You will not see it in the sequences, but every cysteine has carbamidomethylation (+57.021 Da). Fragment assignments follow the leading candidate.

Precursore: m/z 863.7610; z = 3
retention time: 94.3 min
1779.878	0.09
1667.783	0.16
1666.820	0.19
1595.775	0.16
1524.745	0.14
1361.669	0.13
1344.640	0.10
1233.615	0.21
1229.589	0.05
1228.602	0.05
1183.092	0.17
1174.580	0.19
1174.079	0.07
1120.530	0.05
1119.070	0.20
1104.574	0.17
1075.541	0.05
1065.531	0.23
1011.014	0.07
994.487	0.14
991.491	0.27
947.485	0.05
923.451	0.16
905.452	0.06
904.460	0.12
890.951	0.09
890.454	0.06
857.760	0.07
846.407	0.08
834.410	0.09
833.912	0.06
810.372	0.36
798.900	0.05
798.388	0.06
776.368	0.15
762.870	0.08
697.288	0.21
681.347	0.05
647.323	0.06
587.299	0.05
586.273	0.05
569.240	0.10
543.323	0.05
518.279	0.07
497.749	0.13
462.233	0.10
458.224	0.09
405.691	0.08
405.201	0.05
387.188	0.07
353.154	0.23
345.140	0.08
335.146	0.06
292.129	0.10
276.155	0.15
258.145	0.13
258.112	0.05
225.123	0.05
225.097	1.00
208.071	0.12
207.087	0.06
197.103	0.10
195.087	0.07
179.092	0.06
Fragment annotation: 276.155 y2 +EK; 405.201 y3 +E; 518.279 y4 +L; 647.323 y5 +E; 776.368 y6 +E; 904.460 y7 +K; 991.491 y8 +S; 1104.574 y9 +L; 1233.615 y10 +E; 1361.669 y11 +Q; 681.347 y11^2; 1524.745 y12 +Y; 762.870 y12^2; 1595.775 y13 +A; 798.388 y13^2; 1666.820 y14 +A; 833.912 y14^2; 1779.878 y15 +I; 890.454 y15^2; 1011.014 y17^2 +QI; 1075.541 y18^2 +E; 1119.070 y19^2 +S; 1183.092 y20^2 +Q; 225.097 b2 +SH; 353.154 b3 +Q; 569.240 b5 +SE; 697.288 b6 +Q; 810.372 b7 +I; 405.691 b7^2; 923.451 b8 +I; 462.233 b8^2; 994.487 b9 +A; 497.749 b9^2; 1065.531 b10 +A; 1228.602 b11 +Y; 258.145 y2-18; 387.188 y3-18; 1344.640 y11-17; 1174.079 y20-18^2; 1174.580 y20-17^2; 207.087 b2-18; 335.146 b3-18; 905.452 b8-18; 1667.783 b15-18; 834.410 b15-18^2; 197.103 a2; 857.760 precursor-18^3; 292.129 int. YQ; 345.140 int. QSE; 458.224 int. SEQI; 890.951 y15^2 iso1
Hits:
1) SHQSEQIIAAYQELSKEELEEK, probability 99%
Modified residues: none
Elemental formula: C111H177N29O42
Calculated mass: 2588.2606 Da
Precursor error: +0.2 ppm
Explained intensity: 90%
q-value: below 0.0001
Source protein: Lysine--tRNA ligase (lysS, A0ABN3ZEX4)
Location: 40-61
Observed mass: 2588.261 Da
Order not fixed by the main ion series: S1-H2, E21-K22

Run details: Sample species: Bacillus atrophaeus ATCC 9372. Recorded for this sample: strain: ATCC 9372; material: spores; extract: SDS-PAGE single band, trypsin digest. Enzyme used for proteolysis: trypsin. Measured on Q Exactive HF.